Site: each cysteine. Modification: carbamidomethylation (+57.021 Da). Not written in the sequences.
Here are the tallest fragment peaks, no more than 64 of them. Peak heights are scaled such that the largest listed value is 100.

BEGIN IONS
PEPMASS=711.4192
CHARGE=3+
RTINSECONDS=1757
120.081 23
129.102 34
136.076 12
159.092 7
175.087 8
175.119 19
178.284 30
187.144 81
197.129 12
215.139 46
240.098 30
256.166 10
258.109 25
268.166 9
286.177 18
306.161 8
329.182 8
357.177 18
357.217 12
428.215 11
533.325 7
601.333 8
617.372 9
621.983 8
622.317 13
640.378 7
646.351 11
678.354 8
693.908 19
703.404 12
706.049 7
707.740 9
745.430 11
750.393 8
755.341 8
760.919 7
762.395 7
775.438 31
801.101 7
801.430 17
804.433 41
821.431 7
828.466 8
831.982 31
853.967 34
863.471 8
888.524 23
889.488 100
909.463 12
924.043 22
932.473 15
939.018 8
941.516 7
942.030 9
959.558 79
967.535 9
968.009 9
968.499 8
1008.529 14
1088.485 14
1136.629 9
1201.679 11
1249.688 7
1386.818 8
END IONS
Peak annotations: 175.119 -> y1+, 617.372 -> y5+, 745.430 -> y6+, 959.558 -> y8+, 1201.679 -> y10+, 1386.818 -> y12+, 693.908 -> y12++, 775.438 -> y13++, 831.982 -> y14++, 888.524 -> y15++, 924.043 -> y16++, 215.139 -> b2+, 286.177 -> b3+, 357.217 -> b4+, 197.129 -> b2-H2O+, 268.166 -> b3-H2O+, 187.144 -> a2+, 256.166 -> IAA internal, 329.182 -> LQS internal, 136.076 -> imm Y
Sequence: TIAALIYGKLETLQSQVKR (confidence 99%)
Mods: none
Chemical formula: C96H166N26O28
Calculated mass: 2131.2365 Da
Precursor mass error: -0.3 ppm
Share of listed intensity explained: 42%
Backbone bonds with an ion: 11 of 18
Protein match: DnaJ homolog subfamily C member 10 (Dnajc10, Q9DC23)
Protein's organism: Mus musculus
Observed mass: 2131.236 Da
Stretches of unproven order: T1-I2, G8-K9, L10-E11, T12-L13, S15-K18

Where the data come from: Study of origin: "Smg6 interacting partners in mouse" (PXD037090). Derived from Mus musculus. Sample conditions: material: chromatoid body from testis; genotype: control (Smg6 floxed, Ngn3-Cre negative); extract: DDX4 immunoprecipitation (chromatoid body isolation). Cleaved with trypsin. Instrument: LTQ Orbitrap Elite; fragmentation: HCD.